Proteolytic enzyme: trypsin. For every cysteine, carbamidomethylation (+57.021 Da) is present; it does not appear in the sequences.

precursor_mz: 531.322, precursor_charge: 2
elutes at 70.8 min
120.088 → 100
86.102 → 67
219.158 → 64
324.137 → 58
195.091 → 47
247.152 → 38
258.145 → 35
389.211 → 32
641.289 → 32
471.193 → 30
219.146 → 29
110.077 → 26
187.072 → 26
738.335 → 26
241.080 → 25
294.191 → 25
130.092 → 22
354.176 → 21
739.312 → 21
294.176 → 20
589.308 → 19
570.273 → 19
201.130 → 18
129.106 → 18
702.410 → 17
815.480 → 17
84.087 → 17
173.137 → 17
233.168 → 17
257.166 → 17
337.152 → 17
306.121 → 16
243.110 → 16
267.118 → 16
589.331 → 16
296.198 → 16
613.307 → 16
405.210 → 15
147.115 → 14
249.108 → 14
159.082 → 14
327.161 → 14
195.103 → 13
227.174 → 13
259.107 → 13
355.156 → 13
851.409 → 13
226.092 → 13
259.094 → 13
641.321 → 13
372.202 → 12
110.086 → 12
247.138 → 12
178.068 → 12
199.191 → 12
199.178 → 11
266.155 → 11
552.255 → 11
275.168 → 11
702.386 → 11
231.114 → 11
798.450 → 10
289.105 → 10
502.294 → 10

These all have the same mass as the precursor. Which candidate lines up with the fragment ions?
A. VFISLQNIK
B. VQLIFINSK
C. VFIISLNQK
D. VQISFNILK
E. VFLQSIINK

Option C.

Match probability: 99%
Explained peaks:
| m/z | ion |
|---|---|
| 147.115 | y1 |
| 219.146 | a2 |
| 247.138 | b2 |
| 258.145 | y2-NH3 |
| 275.168 | y2 |
| 389.211 | y3 |
| 502.294 | y4 |
| 589.331 | y5 |
| 702.410 | y6 |
| 798.450 | y7-NH3 |
| 815.480 | y7 |
Apparently also in the isolation window: GHEFVAVIGEEEFK, 3+, precursor 530.93. Ions: y2 294.176, b4 471.193, y4 552.255, y6 738.335, y7 851.409